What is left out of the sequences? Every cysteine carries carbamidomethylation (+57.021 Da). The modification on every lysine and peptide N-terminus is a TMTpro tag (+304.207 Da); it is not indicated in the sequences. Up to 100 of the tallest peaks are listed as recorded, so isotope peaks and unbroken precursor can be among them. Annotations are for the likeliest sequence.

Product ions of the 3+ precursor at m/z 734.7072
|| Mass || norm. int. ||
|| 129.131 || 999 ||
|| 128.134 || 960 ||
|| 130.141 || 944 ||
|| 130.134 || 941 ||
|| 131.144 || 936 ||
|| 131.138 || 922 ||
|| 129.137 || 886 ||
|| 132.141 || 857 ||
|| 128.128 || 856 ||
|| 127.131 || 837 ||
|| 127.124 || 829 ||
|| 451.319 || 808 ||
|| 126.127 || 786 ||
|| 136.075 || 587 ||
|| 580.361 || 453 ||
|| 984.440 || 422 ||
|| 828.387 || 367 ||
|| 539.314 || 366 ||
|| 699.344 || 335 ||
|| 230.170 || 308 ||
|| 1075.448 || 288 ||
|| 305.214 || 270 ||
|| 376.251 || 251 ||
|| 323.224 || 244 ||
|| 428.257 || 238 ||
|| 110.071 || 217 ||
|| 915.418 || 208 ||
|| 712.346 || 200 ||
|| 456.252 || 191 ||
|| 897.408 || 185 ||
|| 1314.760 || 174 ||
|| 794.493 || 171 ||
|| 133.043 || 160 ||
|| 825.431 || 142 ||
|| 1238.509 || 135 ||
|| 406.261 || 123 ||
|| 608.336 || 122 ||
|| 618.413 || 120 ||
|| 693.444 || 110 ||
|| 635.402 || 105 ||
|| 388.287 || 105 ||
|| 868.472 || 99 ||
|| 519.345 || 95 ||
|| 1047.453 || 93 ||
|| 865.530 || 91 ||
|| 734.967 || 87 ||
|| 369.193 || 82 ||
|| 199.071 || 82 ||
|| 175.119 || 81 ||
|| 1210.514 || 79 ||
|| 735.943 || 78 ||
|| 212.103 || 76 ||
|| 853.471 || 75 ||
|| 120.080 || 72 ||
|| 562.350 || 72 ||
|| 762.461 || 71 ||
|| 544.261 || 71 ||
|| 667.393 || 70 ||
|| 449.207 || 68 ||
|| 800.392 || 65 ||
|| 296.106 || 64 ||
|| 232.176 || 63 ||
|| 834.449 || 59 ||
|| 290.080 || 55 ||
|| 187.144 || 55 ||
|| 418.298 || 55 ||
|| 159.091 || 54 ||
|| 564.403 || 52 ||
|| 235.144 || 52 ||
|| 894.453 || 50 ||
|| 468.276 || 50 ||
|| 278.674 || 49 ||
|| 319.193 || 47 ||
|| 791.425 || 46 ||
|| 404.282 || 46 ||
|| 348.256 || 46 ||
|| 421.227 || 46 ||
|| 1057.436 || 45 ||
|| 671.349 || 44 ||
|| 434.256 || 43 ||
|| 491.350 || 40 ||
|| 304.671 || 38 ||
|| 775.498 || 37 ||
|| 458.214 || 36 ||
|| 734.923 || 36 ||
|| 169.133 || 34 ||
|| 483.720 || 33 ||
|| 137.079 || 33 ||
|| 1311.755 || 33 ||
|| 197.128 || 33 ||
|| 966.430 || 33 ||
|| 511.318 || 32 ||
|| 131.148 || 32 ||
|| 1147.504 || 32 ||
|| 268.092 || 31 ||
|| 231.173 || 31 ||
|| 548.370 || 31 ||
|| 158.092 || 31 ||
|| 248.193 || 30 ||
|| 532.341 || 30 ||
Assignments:
| m/z | ion |
|---|---|
| 126.127 | reporter ion |
| 127.124 | reporter ion |
| 127.131 | reporter ion |
| 128.128 | reporter ion |
| 128.134 | reporter ion |
| 129.131 | reporter ion |
| 129.137 | reporter ion |
| 130.134 | reporter ion |
| 130.141 | reporter ion |
| 131.138 | reporter ion |
| 131.144 | reporter ion |
| 131.148 | reporter ion |
| 132.141 | reporter ion |
| 133.043 | immonium C(cam) |
| 136.075 | immonium Y |
| 137.079 | immonium Y M+1 |
| 290.080 | int(CE) |
| 305.214 | cleaved tag |
| 348.256 | a1 |
| 376.251 | b1 |
| 451.319 | y1 |
| 511.318 | a2 |
| 539.314 | b2 |
| 562.350 | y2-18 |
| 580.361 | y2 |
| 671.349 | a3 |
| 693.444 | y3 |
| 699.344 | b3 |
| 794.493 | y4 |
| 800.392 | a4 |
| 828.387 | b4 |
| 865.530 | y5 |
| 897.408 | b5-18 |
| 915.418 | b5 |
| 1047.453 | a6 |
| 1057.436 | b6-18 |
| 1075.448 | b6 |
| 1210.514 | a7 |
| 1238.509 | b7 |
First choice: AYCESCYVATLEK
Probability correct: 99%
Mods: only the fixed ones | Formula: C84[13C]14H154N18[15N]4O30S2 | Calculated monoisotopic mass: 2201.0994 Da | Precursor error: +0.2 ppm | Cleavages seen: 12 of 12 | Source protein: Thyroid receptor-interacting protein 6 (Trip6, Q9Z1Y4) | Position in protein: 330-342 | Residues whose order the peaks leave open: none

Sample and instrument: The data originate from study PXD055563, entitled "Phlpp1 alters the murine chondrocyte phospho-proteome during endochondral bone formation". Sample species: Mus musculus. Conditions of this sample: material: chondrocytes; extract: total protein (unenriched); fraction: 02. Protease for the digest: trypsin. Tandem mass spectra were obtained on Orbitrap Fusion Lumos.